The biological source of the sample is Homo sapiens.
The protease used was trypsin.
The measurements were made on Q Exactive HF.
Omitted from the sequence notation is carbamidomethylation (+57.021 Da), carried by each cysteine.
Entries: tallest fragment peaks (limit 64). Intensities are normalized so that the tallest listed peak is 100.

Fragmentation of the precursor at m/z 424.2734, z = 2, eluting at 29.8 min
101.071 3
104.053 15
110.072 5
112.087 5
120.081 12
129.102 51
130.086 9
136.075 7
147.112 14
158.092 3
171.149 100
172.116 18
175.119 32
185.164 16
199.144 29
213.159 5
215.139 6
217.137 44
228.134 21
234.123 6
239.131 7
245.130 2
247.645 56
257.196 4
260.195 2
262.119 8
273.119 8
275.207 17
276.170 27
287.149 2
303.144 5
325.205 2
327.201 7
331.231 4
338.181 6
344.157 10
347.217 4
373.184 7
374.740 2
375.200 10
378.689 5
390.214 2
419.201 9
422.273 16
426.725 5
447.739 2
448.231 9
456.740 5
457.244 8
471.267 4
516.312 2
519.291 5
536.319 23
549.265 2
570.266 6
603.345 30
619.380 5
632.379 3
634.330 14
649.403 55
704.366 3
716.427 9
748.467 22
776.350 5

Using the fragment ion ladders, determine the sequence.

A precursor at m/z 424.2734 with charge 2+ means a neutral mass of 846.532 Da.

y series, read from the C-terminus, beginning at water plus a proton (19.018):
y1 147.112: +128.094 = K
y2 275.207: +128.095 = K
y3 422.273: +147.066 = F
y4 536.319: +114.046 = N
y5 649.403: +113.084 = L/I
y6 748.467: +99.064 = V
Final y -> MH+: 99.07 = V

Matched peptide: VVINFKK. Calculated mass: 846.533 Da. Caveat: nothing in these steps tells L from I.

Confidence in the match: 99%
Assignments: {"147.112": "y1", "275.207": "y2", "422.273": "y3", "536.319": "y4", "649.403": "y5", "325.205": "y5²⁺", "748.467": "y6", "374.740": "y6²⁺", "199.144": "b2", "129.102": "y1-H2O", "130.086": "y1-NH3", "257.196": "y2-H2O", "519.291": "y4-NH3", "632.379": "y5-NH3", "171.149": "a2", "327.201": "internal-VIN", "375.200": "internal-INF", "390.214": "internal-NFK", "120.081": "F immonium"}